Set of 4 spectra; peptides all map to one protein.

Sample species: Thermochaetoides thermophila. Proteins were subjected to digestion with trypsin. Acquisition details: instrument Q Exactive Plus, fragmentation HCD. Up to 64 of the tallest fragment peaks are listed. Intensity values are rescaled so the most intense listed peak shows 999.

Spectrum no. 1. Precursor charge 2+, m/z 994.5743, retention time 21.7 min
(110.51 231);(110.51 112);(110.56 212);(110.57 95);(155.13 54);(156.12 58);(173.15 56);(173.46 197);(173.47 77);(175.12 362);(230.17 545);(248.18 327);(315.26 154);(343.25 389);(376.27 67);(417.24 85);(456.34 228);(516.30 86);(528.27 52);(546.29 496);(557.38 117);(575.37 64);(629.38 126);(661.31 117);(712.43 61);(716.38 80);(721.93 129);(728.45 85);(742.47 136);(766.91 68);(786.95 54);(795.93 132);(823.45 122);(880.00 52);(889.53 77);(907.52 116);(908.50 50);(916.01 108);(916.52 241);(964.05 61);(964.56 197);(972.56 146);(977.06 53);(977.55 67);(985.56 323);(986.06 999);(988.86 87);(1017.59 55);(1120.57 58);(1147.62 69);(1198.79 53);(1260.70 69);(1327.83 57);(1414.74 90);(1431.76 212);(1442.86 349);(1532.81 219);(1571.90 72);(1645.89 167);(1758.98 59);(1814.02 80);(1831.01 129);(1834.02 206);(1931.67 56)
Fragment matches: precursor-NH3²⁺ = 986.06; tag ion = 230.17; y4 = 546.29; b1 = 343.25; y1 = 175.12; b9 = 1442.86; precursor-H2O²⁺ = 985.56; b2 = 456.34; y11 = 1532.81; y10 = 1431.76; y12 = 1645.89; a1 = 315.26; b9²⁺ = 721.93; y12²⁺ = 823.45; b3 = 557.38; y5 = 661.31; b12²⁺ = 907.52; y10-NH3 = 1414.74; b5 = 728.45; y3 = 417.24; y10²⁺ = 716.38; b12 = 1814.02; b10 = 1571.90; y8 = 1260.70; y7 = 1147.62; y11²⁺ = 766.91; b8 = 1327.83; b7 = 1198.79; y4-H2O = 528.27
Interpretation: (+229.16)-LLTGNLK(+229.16)EDEIER - 99%

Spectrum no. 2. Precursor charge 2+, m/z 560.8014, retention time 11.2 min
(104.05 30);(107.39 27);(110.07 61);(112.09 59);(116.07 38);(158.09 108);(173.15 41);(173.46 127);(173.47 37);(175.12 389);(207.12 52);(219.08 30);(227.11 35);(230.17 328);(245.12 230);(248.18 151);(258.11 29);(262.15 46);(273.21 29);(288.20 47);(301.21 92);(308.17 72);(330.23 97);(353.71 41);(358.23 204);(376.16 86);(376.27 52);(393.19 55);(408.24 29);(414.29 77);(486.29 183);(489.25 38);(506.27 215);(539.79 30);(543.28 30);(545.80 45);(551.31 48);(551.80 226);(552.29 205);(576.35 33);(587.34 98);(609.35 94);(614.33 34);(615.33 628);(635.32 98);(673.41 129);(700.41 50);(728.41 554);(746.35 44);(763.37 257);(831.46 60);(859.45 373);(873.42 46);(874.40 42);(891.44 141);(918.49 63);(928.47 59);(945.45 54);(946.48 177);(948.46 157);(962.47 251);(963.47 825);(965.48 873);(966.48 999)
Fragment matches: b3 = 615.33; b4 = 728.41; y1 = 175.12; b5 = 859.45; tag ion = 230.17; y6 = 763.37; y2-NH3 = 245.12; precursor-H2O²⁺ = 551.80; y4 = 506.27; precursor-NH3²⁺ = 552.29; b1 = 358.23; b2 = 486.29; b6 = 946.48; y1-NH3 = 158.09; a3 = 587.34; y5 = 635.32; a1 = 330.23; y3-NH3 = 376.16; a6 = 918.49; a5 = 831.46; imm. R-NH3 = 112.09; b6-H2O = 928.47; y3 = 393.19; a4 = 700.41; y2 = 262.15; y6-NH3 = 746.35; y4-NH3 = 489.25; int(MS) = 219.08; imm. M = 104.05; int(QE) = 258.11
Interpretation: (+229.16)-QQELMSR - 99%

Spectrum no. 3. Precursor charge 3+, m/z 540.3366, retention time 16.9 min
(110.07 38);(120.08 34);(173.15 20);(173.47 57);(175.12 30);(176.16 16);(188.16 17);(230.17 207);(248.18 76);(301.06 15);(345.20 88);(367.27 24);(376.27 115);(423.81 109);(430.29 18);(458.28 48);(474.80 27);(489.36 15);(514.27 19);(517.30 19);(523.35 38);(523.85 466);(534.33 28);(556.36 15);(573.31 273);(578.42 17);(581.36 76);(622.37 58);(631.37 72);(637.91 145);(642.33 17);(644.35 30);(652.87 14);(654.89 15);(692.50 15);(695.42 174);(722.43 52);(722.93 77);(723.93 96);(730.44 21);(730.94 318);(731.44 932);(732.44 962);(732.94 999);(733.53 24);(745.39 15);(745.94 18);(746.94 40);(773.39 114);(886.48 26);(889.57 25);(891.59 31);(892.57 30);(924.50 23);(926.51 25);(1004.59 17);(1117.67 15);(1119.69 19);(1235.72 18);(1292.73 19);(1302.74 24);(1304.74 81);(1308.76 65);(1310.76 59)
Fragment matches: y5²⁺ = 523.85; b3 = 573.31; tag ion = 230.17; y7²⁺ = 637.91; y1 = 376.27; b5 = 773.39; y3²⁺ = 423.81; b1 = 345.20; y6²⁺ = 581.36; b7²⁺ = 622.37; b2 = 458.28; b4 = 644.35; precursor-H2O³⁺ = 534.33; b6 = 886.48; y2²⁺ = 367.27; y2 = 733.53; a2 = 430.29; a5 = 745.39
Interpretation: (+229.16)-DIDAEIK(+229.16)K(+229.16) - 99%

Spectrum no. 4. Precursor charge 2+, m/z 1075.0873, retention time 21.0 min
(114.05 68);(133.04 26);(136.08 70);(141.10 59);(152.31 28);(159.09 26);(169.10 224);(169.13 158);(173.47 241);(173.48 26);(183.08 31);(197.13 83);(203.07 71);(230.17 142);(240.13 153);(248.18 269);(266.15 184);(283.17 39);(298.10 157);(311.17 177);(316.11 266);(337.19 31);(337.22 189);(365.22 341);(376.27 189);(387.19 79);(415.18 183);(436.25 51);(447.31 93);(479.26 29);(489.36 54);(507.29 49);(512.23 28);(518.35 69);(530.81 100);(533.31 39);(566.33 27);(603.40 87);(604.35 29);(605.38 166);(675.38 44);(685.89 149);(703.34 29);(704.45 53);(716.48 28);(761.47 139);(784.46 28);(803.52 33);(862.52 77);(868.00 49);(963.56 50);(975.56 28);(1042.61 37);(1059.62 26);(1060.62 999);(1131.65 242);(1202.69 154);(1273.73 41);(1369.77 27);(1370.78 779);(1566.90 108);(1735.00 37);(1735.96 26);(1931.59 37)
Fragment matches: y9 = 1060.62; y13 = 1370.78; int(VPAP) = 365.22; b3 = 316.11; y10 = 1131.65; int(PA) = 169.10; y1 = 376.27; int(PAP) = 266.15; b4 = 415.18; int(PAAA) = 311.17; y4 = 605.38; int(VP-CO) = 169.13; b3-H2O = 298.10; y11 = 1202.69; int(PAA) = 240.13; y13²⁺ = 685.89; tag ion = 230.17; y6 = 761.47; y15 = 1566.90; y2 = 447.31; int(VP) = 197.13; a4 = 387.19; y7 = 862.52; int(SD) = 203.07; y3 = 518.35; b1 = 114.05; int(PA-CO) = 141.10; y5 = 704.45; int(PVPAA) = 436.25; y8 = 963.56; int(PVPAAA) = 507.29; y17²⁺ = 868.00; y12 = 1273.73; int(PAPVPA) = 533.31; y17 = 1735.00; y9-H2O = 1042.61; b2-H2O = 183.08; b5 = 512.23; y10²⁺ = 566.33
Interpretation: (+42.01)-ASDVPAPVPAAAPTTGVSAAK(+229.16) - 99%

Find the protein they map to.
Valine--tRNA ligase, mitochondrial (CTHT_0011860, G0S102, Chaetomium thermophilum).

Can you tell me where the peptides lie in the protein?
ASDVPAPVPAAAPTTGVSAAK (2-22), LLTGNLKEDEIER (654-666), DIDAEIKK (964-971), QQELMSR (986-992).

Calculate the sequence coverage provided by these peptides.
Sequence coverage: 49/1037 residues, 5%.